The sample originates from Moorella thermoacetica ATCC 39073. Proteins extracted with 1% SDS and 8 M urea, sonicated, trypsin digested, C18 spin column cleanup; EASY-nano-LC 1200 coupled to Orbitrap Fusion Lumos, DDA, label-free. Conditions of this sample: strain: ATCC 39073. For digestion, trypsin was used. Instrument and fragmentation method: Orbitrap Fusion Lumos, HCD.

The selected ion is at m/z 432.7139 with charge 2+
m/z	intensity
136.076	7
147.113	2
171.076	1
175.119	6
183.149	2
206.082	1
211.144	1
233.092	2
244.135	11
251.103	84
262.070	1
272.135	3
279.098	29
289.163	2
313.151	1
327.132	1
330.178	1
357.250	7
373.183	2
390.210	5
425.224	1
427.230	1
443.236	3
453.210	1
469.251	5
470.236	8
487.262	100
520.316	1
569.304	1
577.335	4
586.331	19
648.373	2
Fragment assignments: y1 (175.119), y2 (289.163), y3 (390.210), y4 (487.262), y4(2+) (244.135), y5 (586.331), b2 (279.098), y2-NH3 (272.135), y3-NH3 (373.183), y4-H2O (469.251), y4-NH3 (470.236), y5-NH3 (569.304), a2 (251.103), int. PTN (313.151), Imm-Y (136.076)
Hits:
1) DYVPTNR, almost certain, 99%
Monoisotopic mass: 863.4137 Da; Mass error: -0.6 ppm; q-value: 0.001; Order taken from the database: D1-Y2
Probably mixed in: ESAGYPIK, charge 2, m/z 432.73; its peaks: y1 (147.113), y3 (357.250), y4 (520.316), y5 (577.335), y6 (648.373)